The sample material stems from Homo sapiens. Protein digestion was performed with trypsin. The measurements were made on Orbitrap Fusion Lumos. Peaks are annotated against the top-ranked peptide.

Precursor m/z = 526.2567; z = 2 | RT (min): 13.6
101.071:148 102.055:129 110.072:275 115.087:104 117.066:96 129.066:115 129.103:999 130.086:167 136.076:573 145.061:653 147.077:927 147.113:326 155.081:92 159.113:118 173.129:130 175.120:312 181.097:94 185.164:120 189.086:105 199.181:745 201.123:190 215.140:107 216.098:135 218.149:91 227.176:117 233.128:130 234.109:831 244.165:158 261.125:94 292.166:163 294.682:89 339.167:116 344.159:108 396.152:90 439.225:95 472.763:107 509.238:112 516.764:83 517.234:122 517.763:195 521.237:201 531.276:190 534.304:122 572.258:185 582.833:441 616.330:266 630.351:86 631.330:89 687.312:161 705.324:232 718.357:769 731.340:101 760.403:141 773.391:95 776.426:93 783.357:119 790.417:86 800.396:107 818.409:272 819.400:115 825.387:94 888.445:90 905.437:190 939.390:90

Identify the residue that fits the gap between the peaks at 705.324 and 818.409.
Between the peaks lies a gap of 113.085, matching leucine or isoleucine (L/I), for which the residue mass is 113.084.

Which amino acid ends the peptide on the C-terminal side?
That is alanine (A).

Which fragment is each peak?
147.077 (y(2)); 234.109 (y(3)); 136.076 (imm. Y); 818.409 (b(7)); 705.324 (b(6)); 521.237 (b(4)); 905.437 (b(8)); 531.276 (y(6)); 292.166 (b(2)); 687.312 (b(6)-H2O); 216.098 (y(3)-H2O); 129.066 (y(2)-H2O); 344.159 (b(6)-H2O++); 800.396 (b(7)-H2O); 888.445 (y(9))

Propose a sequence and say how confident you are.
YKDNPSISGA 99%

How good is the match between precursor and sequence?
The m/z should be 526.2564 in theory, so the error is +0.6 ppm.

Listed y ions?
y2, y3, y6 and y9.

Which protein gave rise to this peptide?
Leucine-rich repeat-containing protein 37B (LRRC37B, Q96QE4), residues 938 to 947.

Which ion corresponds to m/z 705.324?
What appears at m/z 705.324 is b(6), namely the first 6 residues (YKDNPS), charge 1+.